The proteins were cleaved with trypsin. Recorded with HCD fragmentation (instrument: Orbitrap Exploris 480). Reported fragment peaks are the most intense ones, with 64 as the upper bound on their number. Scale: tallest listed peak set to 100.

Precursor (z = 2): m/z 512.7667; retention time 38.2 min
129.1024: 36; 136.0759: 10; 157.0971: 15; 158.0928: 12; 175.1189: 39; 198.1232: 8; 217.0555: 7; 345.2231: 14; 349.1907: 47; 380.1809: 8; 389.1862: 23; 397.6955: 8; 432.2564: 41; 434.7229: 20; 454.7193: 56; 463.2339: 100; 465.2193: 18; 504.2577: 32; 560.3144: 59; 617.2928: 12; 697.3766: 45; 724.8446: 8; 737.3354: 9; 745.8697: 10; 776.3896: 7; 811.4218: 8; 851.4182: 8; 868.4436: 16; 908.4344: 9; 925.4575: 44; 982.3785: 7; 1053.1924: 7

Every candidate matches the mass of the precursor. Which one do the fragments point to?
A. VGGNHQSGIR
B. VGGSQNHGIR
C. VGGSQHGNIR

A, i.e. VGGNHQSGIR. Matched ions (b and y): 14 for A, 9 for B and 8 for C.

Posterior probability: 0.99
Fragment matches: 129.1024 a2, 157.0971 b2, 158.0928 y1-NH3, 175.1189 y1, 345.2231 y3, 349.1907 y6(2+), 397.6955 y7-NH3(2+), 432.2564 y4, 434.7229 y8(2+), 454.7193 y9-NH3(2+), 463.2339 y9(2+), 465.2193 b5, 504.2577 p-NH3(2+), 560.3144 y5, 697.3766 y6, 737.3354 b8, 811.4218 y7, 851.4182 y8-NH3, 868.4436 y8, 908.4344 y9-NH3, 925.4575 y9